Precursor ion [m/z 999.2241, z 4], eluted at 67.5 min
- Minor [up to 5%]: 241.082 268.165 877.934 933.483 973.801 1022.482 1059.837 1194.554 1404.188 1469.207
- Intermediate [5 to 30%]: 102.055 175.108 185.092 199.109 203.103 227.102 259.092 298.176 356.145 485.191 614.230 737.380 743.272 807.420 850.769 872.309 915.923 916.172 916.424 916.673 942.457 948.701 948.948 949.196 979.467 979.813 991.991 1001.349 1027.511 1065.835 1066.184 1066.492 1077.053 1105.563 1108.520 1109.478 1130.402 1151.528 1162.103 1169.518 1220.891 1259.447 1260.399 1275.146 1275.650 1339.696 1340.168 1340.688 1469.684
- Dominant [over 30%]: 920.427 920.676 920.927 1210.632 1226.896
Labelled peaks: 1340.69 [y12], 877.93 [y15++], 942.46 [y16++], 991.99 [y17++], 1027.51 [y18++], 1077.05 [y19++], 1105.56 [y20++], 737.38 [y20+++], 1162.10 [y21++], 1210.63 [y22++], 807.42 [y22+++], 1275.15 [y23++], 1404.19 [y25++], 979.47 [y26+++], 1022.48 [y27+++], 1108.52 [y29+++], 1151.53 [y30+++], 1194.55 [y31+++], 1226.90 [y32+++], 920.43 [y32++++], 948.70 [y33++++], 203.10 [b2], 1469.68 [b25++], 185.09 [b2-H2O], 298.18 [b3-H2O], 175.11 [a2], 268.17 [int PIG], 356.15 [int PEE], 485.19 [int PEEE], 614.23 [int PEEEE], 743.27 [int PEEEEE], 102.06 [Imm-E], 920.68 [y32++++ M+1], 920.93 [y32++++ M+2], 948.95 [y33++++ M+1], 949.20 [y33++++ M+2], 1275.65 [y23++ M+1]
Sequences that fit:
* TTIPEEEEEEEEEPIGVAVEEERFHQQGAPRASNK [99%]
PTMs: none; Theoretical neutral mass: 3992.8512 Da; Mass error: +4.0 ppm; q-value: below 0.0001; Protein: Lamin-B1 (Lmnb1, P14733); Taxon: Mus musculus; Residues whose order the peaks leave open: E21-R23, F24-H25, Q26-K35

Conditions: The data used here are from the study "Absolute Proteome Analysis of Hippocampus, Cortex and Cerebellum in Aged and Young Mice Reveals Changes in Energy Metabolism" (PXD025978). Species: Mus musculus. The sample: strain: C57BL/10J; extract: SDS lysate, MED FASP LysC and trypsin digest. Digestion: trypsin. Fragmentation: HCD; instrument: Q Exactive HF.